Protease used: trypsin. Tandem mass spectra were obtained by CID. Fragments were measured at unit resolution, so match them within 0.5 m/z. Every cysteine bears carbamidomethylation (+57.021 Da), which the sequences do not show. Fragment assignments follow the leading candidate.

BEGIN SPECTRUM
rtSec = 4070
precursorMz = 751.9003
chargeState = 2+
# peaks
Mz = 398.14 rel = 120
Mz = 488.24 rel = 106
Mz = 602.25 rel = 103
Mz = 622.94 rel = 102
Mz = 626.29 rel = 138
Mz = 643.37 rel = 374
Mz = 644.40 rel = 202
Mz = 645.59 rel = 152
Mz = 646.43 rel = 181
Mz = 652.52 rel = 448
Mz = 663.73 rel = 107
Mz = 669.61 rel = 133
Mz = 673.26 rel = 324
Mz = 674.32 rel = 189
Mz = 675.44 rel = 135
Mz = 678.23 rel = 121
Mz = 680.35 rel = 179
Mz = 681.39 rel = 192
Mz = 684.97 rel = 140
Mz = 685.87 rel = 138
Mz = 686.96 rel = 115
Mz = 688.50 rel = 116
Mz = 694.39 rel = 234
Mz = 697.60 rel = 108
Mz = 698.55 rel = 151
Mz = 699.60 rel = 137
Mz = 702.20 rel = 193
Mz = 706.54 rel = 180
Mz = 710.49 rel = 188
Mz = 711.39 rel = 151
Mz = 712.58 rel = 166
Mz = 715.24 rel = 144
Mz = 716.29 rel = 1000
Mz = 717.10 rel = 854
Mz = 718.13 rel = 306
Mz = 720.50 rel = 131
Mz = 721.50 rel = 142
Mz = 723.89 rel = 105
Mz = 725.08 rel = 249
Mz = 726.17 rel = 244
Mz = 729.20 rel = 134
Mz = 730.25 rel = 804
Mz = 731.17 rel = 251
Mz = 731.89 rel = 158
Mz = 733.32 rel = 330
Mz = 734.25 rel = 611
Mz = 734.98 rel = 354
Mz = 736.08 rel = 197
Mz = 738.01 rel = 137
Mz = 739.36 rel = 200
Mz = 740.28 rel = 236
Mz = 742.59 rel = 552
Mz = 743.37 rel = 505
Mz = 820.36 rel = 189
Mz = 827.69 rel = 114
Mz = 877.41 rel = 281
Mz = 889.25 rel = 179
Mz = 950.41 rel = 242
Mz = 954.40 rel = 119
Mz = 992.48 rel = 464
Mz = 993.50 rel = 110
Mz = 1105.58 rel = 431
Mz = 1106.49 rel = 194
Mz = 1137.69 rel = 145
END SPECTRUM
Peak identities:
398.14	b4
488.24	y4
602.25	y5
626.29	b6
673.26	y6
742.59	precursor-18^2
820.36	y7
877.41	y8
992.48	y9
993.50	y9 iso1
1105.58	y10
1106.49	y10 iso1
Matches:
- LNGIIDGFANEALR | almost certain
Monoisotopic mass: 1501.7889 Da; Intensity explained: 20%; Residues whose order the peaks leave open: L1-I4, E11-R14